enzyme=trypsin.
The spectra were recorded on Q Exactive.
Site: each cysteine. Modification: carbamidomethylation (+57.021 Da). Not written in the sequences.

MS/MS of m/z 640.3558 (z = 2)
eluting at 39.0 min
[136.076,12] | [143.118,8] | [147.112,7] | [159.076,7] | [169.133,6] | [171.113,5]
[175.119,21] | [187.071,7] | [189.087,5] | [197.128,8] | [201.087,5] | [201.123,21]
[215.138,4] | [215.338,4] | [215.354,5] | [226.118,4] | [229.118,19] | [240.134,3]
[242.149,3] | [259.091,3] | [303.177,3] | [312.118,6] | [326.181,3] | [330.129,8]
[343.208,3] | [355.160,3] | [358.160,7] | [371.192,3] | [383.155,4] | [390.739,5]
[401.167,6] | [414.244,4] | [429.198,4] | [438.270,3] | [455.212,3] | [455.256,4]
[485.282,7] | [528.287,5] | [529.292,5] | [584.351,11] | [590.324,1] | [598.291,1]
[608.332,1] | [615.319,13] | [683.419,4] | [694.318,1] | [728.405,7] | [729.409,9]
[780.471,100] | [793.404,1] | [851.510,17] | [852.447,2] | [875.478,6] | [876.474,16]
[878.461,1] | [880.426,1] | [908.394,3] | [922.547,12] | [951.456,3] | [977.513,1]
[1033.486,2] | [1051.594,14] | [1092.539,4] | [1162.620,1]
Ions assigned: y1 at 175.12, y3 at 343.21, y4 at 414.24, y5 at 485.28, y6 at 584.35, y7 at 683.42, y8 at 780.47, y8^2+ at 390.74, y9 at 851.51, y10 at 922.55, y11 at 1051.59, b2 at 229.12, b3 at 358.16, b4 at 429.20, y3-17 at 326.18, y12-18 at 1162.62, a2 at 201.12, internal VA-28 at 143.12, internal PV-28 at 169.13, internal VA at 171.11, internal PV at 197.13, internal EA at 201.09, internal AAP at 240.13, internal VAA at 242.15, internal EE at 259.09, internal EEA-18 at 312.12, internal EEA at 330.13, internal EEAA at 401.17, internal PVVAA at 438.27
Candidate: VEEAAPVVAAPAR (confident)
Mods: none | Molecular formula: C56H94N16O18 | Calculated monoisotopic mass: 1278.6932 Da | Error: +3.0 ppm | Share of listed intensity explained: 67% | Bond coverage: 10 of 12 | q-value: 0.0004